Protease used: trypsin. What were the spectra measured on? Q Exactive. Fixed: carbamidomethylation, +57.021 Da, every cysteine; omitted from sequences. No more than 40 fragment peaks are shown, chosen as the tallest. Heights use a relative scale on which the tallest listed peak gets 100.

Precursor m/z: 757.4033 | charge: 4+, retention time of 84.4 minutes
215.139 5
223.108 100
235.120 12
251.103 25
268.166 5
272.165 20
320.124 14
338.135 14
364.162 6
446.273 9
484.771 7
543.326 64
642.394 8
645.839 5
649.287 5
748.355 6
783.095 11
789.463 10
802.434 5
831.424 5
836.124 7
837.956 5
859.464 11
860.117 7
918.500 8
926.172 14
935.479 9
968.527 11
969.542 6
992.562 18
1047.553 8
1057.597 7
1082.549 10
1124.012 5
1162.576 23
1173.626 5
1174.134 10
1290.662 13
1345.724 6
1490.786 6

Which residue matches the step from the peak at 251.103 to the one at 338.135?
The gap comes to 87.032. The residue that fits is serine (S), residue mass 87.032.

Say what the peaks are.
446.273	y4
543.326	y5
272.165	y5^2
642.394	y6
789.463	y7
918.500	y8
1047.553	y9
1162.576	y10
1290.662	y11
645.839	y11^2
1490.786	y13
802.434	y14^2
837.956	y15^2
992.562	y18^2
1174.134	y21^2
783.095	y21^3
859.464	y24^3
926.172	y26^3
251.103	b2
338.135	b3
320.124	b3-18
223.108	a2
215.139	internal IT
235.120	internal PH
268.166	internal PGL
364.162	internal PHE

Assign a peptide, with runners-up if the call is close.
1) SYSLASAPHEPLVAITVKDEEFVPGLTR - 99%

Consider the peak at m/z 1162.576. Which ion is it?
What appears at m/z 1162.576 is y10, namely the last 10 residues (DEEFVPGLTR), charge 1+.